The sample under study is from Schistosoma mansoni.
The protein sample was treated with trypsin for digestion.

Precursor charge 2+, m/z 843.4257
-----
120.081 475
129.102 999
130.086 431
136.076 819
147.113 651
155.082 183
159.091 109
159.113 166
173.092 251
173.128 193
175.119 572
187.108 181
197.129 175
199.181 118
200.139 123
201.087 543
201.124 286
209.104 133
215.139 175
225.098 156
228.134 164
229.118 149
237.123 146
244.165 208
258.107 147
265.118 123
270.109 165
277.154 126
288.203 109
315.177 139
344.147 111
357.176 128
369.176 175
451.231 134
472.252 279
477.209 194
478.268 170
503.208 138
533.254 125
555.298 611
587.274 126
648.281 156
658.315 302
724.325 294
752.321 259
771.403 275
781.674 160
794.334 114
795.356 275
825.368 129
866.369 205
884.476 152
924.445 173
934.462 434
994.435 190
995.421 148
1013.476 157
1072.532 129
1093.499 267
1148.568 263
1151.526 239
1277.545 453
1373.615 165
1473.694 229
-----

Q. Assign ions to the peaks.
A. 129.102 (y1-H2O) | 136.076 (imm Y) | 147.113 (y1) | 130.086 (y1-NH3) | 658.315 (y6) | 472.252 (y4) | 771.403 (y7) | 187.108 (b2) | 159.113 (a2) | 884.476 (y8) | 357.176 (b4-H2O) | 587.274 (y5)

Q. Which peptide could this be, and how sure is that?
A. {"VSSTYTYLLADSHTK": "99%"}

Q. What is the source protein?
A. Persulfide dioxygenase ETHE1, mitochondrial (A0A5K4F684), residues 23 to 37.

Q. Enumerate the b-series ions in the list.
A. b2.

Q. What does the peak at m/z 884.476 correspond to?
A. m/z 884.476 is due to y8, that is, the last 8 residues (LLADSHTK), charge 1+.

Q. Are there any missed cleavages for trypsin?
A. It has none.